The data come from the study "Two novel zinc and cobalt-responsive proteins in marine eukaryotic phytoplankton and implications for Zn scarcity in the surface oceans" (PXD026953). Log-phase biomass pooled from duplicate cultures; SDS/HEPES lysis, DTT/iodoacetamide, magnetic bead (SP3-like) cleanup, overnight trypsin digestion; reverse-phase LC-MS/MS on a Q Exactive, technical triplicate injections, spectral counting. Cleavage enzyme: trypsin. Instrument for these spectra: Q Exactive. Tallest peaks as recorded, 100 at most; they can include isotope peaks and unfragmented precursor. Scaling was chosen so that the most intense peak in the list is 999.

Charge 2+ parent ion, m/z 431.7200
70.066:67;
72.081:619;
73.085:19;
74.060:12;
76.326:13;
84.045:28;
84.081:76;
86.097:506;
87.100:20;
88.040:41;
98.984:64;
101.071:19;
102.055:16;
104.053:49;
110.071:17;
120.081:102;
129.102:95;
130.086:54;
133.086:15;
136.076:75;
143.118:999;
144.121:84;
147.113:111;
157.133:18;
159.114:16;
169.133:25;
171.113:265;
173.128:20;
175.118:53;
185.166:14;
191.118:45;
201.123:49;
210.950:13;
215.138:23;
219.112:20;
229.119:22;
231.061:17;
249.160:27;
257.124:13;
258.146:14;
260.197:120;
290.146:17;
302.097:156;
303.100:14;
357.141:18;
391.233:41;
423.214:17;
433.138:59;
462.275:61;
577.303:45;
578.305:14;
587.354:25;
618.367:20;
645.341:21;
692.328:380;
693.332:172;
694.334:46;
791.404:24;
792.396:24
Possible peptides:
- AVDDAMLK (prob. 0.99)
PTMs: none
Calculated mass: 861.4266 Da
Error: -1.3 ppm
Explained intensity: 81%
Cleavages seen: 6 of 7
Observed mass: 861.425 Da
Residues the ladder does not order: A1-V2
What each peak is:
m/z 147.113: y1
m/z 260.197: y2
m/z 391.233: y3
m/z 462.275: y4
m/z 577.303: y5
m/z 692.328: y6
m/z 171.113: b2
m/z 129.102: y1-H2O
m/z 130.086: y1-NH3
m/z 143.118: a2
m/z 258.146: a3
m/z 231.061: DD internal
m/z 302.097: DDA internal
m/z 433.138: DDAM internal
m/z 72.081: immonium V
m/z 84.081: immonium K-NH3
m/z 86.097: immonium L/I
m/z 88.040: immonium D
m/z 104.053: immonium M
m/z 73.085: immonium V 13C
m/z 87.100: immonium L/I 13C
m/z 144.121: a2 13C
m/z 303.100: DDA internal 13C
m/z 578.305: y5 13C
m/z 693.332: y6 13C
m/z 694.334: y6 13C2